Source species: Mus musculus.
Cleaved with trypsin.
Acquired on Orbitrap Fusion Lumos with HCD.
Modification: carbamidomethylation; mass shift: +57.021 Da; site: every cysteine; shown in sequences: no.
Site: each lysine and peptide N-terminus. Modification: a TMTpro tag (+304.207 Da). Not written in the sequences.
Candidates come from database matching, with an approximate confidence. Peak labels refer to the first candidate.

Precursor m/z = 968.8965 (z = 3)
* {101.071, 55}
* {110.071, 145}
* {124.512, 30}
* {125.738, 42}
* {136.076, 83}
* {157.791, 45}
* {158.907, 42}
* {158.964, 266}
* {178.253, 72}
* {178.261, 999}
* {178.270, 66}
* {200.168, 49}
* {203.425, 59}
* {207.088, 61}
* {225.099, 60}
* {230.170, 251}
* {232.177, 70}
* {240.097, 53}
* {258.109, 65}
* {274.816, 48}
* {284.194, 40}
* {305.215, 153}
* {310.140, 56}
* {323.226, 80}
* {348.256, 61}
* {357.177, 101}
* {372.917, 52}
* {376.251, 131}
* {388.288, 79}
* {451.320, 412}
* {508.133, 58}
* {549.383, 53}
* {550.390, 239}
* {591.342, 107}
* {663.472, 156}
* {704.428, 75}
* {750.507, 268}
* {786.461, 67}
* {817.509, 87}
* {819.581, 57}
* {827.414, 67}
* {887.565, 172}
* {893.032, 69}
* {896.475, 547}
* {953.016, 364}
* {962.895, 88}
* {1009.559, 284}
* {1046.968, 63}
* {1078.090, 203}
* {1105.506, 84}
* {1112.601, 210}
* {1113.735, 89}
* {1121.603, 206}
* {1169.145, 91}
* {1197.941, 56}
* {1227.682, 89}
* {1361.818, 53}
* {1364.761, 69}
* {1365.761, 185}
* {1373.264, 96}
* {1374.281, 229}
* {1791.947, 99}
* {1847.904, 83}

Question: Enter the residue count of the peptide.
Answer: 21 amino acid residues.

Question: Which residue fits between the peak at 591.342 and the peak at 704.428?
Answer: The spacing of 113.086 matches leucine or isoleucine (L/I), whose residue mass is 113.084.

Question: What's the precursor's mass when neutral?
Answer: Evaluating 3 × (m/z − 1.00728) gives 2903.668 Da.

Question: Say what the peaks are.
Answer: 451.320 y1 +K; 550.390 y2 +V; 663.472 y3 +I; 750.507 y4 +S; 887.565 y5 +H; 1113.735 y7 +IL; 893.032 y13 2+; 376.251 b1 +A; 591.342 b3 +QS; 704.428 b4 +L; 817.509 b5 +L; 1791.947 b14; 896.475 b14 2+; 953.016 b15 2+ +I; 1009.559 b16 2+ +L; 1078.090 b17 2+ +H; 1121.603 b18 2+ +S; 1227.682 b20 2+ +IV; 1112.601 b18-H2O 2+; 1169.145 b19-H2O 2+; 348.256 a1; 962.895 parent-H2O 3+; 207.088 int(HS-H2O); 225.099 int(HS); 101.071 immonium Q; 110.071 immonium H; 305.215 intact tag

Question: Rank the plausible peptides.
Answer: AQSLLSTDREASIDILHSIVK, near certain

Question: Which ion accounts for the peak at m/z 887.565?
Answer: That's y5 at m/z 887.565, in other words the last 5 residues (HSIVK), charge 1+.